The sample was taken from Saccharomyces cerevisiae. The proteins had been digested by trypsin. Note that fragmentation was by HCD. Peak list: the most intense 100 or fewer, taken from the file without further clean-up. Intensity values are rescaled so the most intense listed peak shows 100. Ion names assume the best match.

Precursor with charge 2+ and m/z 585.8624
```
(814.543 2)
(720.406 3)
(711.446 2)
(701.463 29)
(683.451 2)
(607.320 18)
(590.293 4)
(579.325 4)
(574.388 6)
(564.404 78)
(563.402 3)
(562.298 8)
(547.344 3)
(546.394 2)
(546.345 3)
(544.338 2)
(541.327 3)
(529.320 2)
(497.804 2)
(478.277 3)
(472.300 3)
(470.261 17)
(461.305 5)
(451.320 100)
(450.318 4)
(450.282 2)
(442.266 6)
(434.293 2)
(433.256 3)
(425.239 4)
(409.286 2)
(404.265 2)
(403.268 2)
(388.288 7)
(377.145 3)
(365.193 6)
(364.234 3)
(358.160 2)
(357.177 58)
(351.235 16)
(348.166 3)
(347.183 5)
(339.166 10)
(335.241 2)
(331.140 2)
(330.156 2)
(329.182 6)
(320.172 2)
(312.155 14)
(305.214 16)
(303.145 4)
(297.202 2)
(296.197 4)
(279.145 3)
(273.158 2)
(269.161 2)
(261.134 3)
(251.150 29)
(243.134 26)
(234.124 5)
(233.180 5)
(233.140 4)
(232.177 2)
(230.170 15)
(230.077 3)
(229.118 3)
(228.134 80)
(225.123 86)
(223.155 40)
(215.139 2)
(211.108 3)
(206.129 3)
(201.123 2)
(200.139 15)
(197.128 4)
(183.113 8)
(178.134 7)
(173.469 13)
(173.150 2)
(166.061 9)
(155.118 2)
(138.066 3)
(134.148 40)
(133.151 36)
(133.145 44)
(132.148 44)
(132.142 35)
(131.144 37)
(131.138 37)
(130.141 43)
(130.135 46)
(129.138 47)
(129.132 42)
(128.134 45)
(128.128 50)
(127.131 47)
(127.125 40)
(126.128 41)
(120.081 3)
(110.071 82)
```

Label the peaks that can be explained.
451.32 [y(1)] | 564.40 [y(2)] | 701.46 [y(3)] | 814.54 [y(4)] | 243.13 [b(2)] | 357.18 [b(3)] | 470.26 [b(4)] | 607.32 [b(5)] | 720.41 [b(6)] | 434.29 [y(1)-17] | 546.39 [y(2)-18] | 683.45 [y(3)-18] | 225.12 [b(2)-18] | 339.17 [b(3)-18] | 590.29 [b(5)-17] | 215.14 [a(2)] | 329.18 [a(3)] | 442.27 [a(4)] | 579.33 [a(5)] | 364.23 [int. IHI] | 365.19 [int. NIH] | 478.28 [int. LNIH] | 110.07 [imm H] | 305.21 [tag ion]

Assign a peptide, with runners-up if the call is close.
[Acetyl]-SLNIHIK[iTRAQ8plex]
Reliability: 0.99

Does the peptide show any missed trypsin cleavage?
Missed cleavages: none.

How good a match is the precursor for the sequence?
Using the theoretical m/z of 585.8610, one obtains an error of +2.3 ppm.

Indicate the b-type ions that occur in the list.
b2, b3, b4, b5 and b6.